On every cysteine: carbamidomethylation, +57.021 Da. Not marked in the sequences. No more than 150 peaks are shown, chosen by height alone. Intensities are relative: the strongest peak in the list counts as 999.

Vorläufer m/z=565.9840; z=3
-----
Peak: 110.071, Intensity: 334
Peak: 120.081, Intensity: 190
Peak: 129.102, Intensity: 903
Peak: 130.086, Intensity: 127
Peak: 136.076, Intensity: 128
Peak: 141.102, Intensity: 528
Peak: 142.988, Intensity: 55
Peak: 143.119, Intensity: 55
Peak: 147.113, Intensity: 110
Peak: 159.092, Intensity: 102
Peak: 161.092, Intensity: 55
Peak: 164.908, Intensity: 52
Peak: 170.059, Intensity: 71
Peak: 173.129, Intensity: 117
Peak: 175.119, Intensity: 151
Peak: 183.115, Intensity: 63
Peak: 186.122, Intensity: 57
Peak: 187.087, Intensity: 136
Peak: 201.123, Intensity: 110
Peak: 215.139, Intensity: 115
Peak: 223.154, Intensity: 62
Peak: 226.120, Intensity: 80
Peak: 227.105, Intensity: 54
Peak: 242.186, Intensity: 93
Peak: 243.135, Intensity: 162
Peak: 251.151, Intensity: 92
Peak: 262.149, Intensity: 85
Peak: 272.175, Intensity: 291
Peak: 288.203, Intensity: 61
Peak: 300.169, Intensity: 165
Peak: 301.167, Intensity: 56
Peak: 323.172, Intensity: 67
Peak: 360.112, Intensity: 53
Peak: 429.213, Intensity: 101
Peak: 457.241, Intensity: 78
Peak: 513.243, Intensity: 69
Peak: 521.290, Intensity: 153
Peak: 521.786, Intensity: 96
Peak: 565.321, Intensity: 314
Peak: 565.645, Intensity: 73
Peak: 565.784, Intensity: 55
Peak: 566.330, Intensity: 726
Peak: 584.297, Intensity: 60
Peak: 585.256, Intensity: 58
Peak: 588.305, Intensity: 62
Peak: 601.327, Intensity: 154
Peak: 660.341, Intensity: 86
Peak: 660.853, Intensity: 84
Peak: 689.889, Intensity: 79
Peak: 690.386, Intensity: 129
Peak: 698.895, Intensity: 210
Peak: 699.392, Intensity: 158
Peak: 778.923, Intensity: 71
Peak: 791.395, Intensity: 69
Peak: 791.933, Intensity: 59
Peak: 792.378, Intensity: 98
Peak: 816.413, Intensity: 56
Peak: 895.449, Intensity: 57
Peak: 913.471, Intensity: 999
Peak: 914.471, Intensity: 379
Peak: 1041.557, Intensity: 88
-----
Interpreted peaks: 159.092 immonium W | 175.119 y1 | 215.139 EL-CO internal | 242.186 LK internal | 243.135 EL internal | 262.149 y2 | 272.175 a2 | 300.169 b2 | 301.167 y5 2+ | 429.213 b3 | 457.241 y8 2+ | 521.290 y9 2+ | 584.297 y5-NH3 | 601.327 y5 | 689.889 y12-H2O 2+ | 690.386 y12-NH3 2+ | 698.895 y12 2+ | 699.392 y12 2+ isotope | 791.933 y13 2+ | 816.413 y7 | 895.449 y8-H2O | 913.471 y8 | 914.471 y8 isotope | 1041.557 y9
Best hit: LWELLKPNTPLESR
Probability correct: 0.99
Molecular formula: C78H126N20O22
Mass error: -3.2 ppm
Matched intensity: 42%
Bond coverage: 9 of 13
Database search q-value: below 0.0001
From protein: ELMO domain-containing protein 1 (Elmod1, Q3V1U8)
Precursor neutral mass: 1694.930 Da

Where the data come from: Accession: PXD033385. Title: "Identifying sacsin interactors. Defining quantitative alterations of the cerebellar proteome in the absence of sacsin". Species listed for the study: Homo sapiens and Mus musculus. Recorded for this sample: strain: C57BL/6; material: cerebellum; genotype: wild type; extract: whole tissue lysate (8 M urea); method: Orbitrap Exploris 480. Cleaved with trypsin. Spectra were acquired by HCD fragmentation.